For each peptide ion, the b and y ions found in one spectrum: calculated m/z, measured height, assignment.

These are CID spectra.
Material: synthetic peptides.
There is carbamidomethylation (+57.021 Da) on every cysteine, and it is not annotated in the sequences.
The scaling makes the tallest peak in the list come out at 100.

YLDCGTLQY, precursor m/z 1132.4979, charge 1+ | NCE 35
392.182 2 b3+
423.224 1 y3+
524.271 2 y4+
552.212 3 b4+
581.293 2 y5+
609.234 3 b5+
710.281 24 b6+
741.324 12 y6+
823.365 62 b7+
856.351 12 y7+
951.424 100 b8+
969.435 2 y8+

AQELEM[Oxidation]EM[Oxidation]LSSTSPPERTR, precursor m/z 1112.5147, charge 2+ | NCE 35
329.146 3 b3+
432.268 33 y3+
442.230 1 b4+
559.283 6 y10++
561.310 7 y4+
571.272 5 b5+
615.826 2 y11++
658.363 12 y5+
689.343 40 y12++
718.308 9 b6+
755.416 69 y6+
827.382 82 y14++
842.448 47 y7+
847.350 25 b7+
891.904 14 y15++
943.496 13 y8+
948.445 100 y16++
994.386 11 b8+
1025.459 7 b18++
1030.528 56 y9+
1107.470 2 b9+
1117.560 9 y10+
1194.502 11 b10+
1230.644 16 y11+
1281.534 17 b11+
1377.679 27 y12+
1469.613 11 b13+
1566.666 4 b14+
1653.757 6 y14+
1792.762 14 b16+
1948.863 5 b17+

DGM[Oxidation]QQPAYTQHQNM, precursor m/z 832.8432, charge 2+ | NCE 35
264.101 1 y2+
320.091 5 b3+
392.160 1 y3+
448.150 8 b4+
461.198 2 y7++
529.219 8 y4+
545.243 1 y9++
576.208 33 b5+
609.272 3 y10++
637.267 1 b11++
657.277 6 y5+
673.261 4 b6+
673.301 4 y11++
701.296 4 b12++
744.298 14 b7+
746.819 4 y12++
758.318 78 b13++
758.325 78 y6+
775.330 18 y13++
907.361 31 b8+
921.388 22 y7+
992.425 4 y8+
1008.409 5 b9+
1089.478 100 y9+
1136.468 4 b10+
1217.537 5 y10+
1273.527 2 b11+
1345.595 1 y11+
1401.585 2 b12+
1492.631 1 y12+

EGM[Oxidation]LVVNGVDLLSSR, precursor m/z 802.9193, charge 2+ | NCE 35
262.151 3 y2+
334.107 6 b3+
349.183 19 y3+
395.227 1 y7++
423.738 1 y8++
447.191 7 b4+
462.267 20 y4+
480.759 1 y9++
530.293 1 y10++
546.259 19 b5+
575.351 9 y5+
636.370 1 y12++
645.328 14 b6+
690.378 28 y6+
709.887 3 y13++
738.398 3 y14++
759.371 6 b7+
789.446 6 y7+
816.392 1 b8+
846.468 32 y8+
915.460 6 b9+
960.511 65 y9+
1030.487 4 b10+
1059.579 100 y10+
1143.571 7 b11+
1158.648 19 y11+
1256.656 10 b12+
1271.732 6 y12+
1343.688 2 b13+
1430.720 1 b14+
1475.789 1 y14+

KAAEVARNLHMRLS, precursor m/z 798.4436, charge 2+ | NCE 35
271.176 4 b3+
375.235 4 y3+
400.219 2 b4+
477.280 1 b9++
499.287 4 b5+
506.276 9 y4+
545.809 15 b10++
549.303 3 y9++
570.325 3 b6+
598.838 41 y10++
611.330 11 b11++
643.334 14 y5+
663.359 8 y11++
689.380 100 b12++
698.878 15 y12++
726.426 11 b7+
734.396 22 y13++
745.922 40 b13++
756.419 14 y6+
840.469 8 b8+
870.461 22 y7+
953.553 12 b9+
1026.562 2 y8+
1090.612 18 b10+
1097.600 2 y9+
1196.668 4 y10+
1221.652 9 b11+
1325.711 1 y11+
1377.753 1 b12+
1396.748 1 y12+
1467.785 1 y13+

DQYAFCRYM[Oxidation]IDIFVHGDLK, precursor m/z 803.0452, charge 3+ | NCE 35
244.093 8 b2+
260.197 11 y2+
285.156 1 y5++
375.224 1 y3+
407.156 6 b3+
408.224 2 y7++
432.245 8 y4+
464.766 7 y8++
471.200 3 b7++
478.193 7 b4+
522.280 3 y9++
552.732 3 b8++
569.304 14 y5+
625.262 4 b5+
626.250 6 b9++
652.339 4 y11++
668.373 15 y6+
682.792 6 b10++
733.871 5 y12++
740.305 15 b11++
785.292 42 b6+
796.847 3 b12++
815.441 17 y7+
870.381 5 b13++
891.937 26 y14++
919.916 10 b14++
928.525 11 y8+
941.393 3 b7+
965.471 44 y15++
988.445 10 b15++
1000.990 29 y16++
1016.956 4 b16++
1043.552 13 y9+
1074.469 100 b17++
1104.457 5 b8+
1131.011 5 b18++
1146.551 1 y18++
1156.636 7 y10+
1251.492 6 b9+
1303.672 2 y11+
1364.576 3 b10+
1466.735 1 y12+
1479.603 4 b11+
1592.687 1 b12+
1838.824 1 b14+

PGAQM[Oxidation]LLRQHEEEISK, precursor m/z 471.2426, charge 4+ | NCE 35
147.113 2 y1+
155.081 2 b2+
174.118 1 y3++
226.119 3 b3+
234.145 10 y2+
291.143 1 y7+++
333.830 1 y8+++
347.229 7 y3+
354.177 4 b4+
367.682 3 y6++
383.538 12 b10+++
423.558 3 y10+++
426.552 29 b11+++
436.211 4 y7++
442.245 3 b8++
476.271 2 y4+
500.241 1 y8++
501.213 4 b5+
506.274 8 b9++
510.264 3 y12+++
512.581 43 b13+++
550.275 13 b14+++
574.803 45 b10++
576.630 13 y14+++
578.291 9 y9++
579.286 22 b15+++
595.637 100 y15+++
605.314 19 y5+
614.297 4 b6+
634.833 15 y10++
639.325 3 b11++
691.375 6 y11++
703.846 3 b12++
727.381 1 b7+
734.357 12 y6+
764.893 5 y12++
768.367 23 b13++
828.922 3 y13++
868.425 1 b15++
871.416 1 y7+
883.482 1 b8+
999.474 1 y8+
1011.540 1 b9+
1148.599 1 b10+

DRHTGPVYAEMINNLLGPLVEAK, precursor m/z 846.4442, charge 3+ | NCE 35
272.135 1 b2+
280.176 1 y5++
284.135 1 b5++
347.193 7 y3+
357.213 1 y7++
382.196 1 b7++
409.194 1 b3+
446.261 6 y4+
463.728 1 b8++
470.297 1 y9++
499.246 2 b9++
510.242 2 b4+
527.319 2 y10++
559.345 1 y5+
563.767 10 b10++
567.263 4 b5+
584.340 3 y11++
629.288 20 b11++
640.882 2 y12++
656.398 21 y6+
664.316 2 b6+
685.830 19 b12++
706.403 1 y13++
713.419 74 y7+
742.851 9 b13++
763.385 5 b7+
799.873 31 b14++
806.442 4 y15++
826.503 48 y8+
856.415 26 b15++
912.957 100 b16++
926.448 5 b8+
937.508 2 y17++
939.587 10 y9+
941.467 36 b17++
989.994 2 b18++
997.485 3 b9+
1014.545 2 y19++
1046.536 11 b19++
1053.630 9 y10+
1065.069 4 y20++
1096.070 42 b20++
1126.528 6 b10+
1133.599 3 y21++
1160.591 23 b21++
1167.673 13 y11+
1196.110 9 b22++
1211.649 1 y22++
1257.568 2 b11+
1280.757 5 y12+
1370.652 4 b12+
1411.798 1 y13+
1540.840 1 y14+
1711.822 1 b15+
1774.941 1 y16+
1824.906 1 b16+

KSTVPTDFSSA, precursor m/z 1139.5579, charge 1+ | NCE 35
317.182 1 b3+
411.187 1 y4+
416.250 3 b4+
513.303 1 b5+
526.214 1 y5+
614.351 2 b6+
627.262 1 y6+
724.315 100 y7+
729.378 34 b7+
823.383 9 y8+
876.446 15 b8+
924.431 2 y9+
963.478 13 b9+
1011.463 5 y10+
1050.510 14 b10+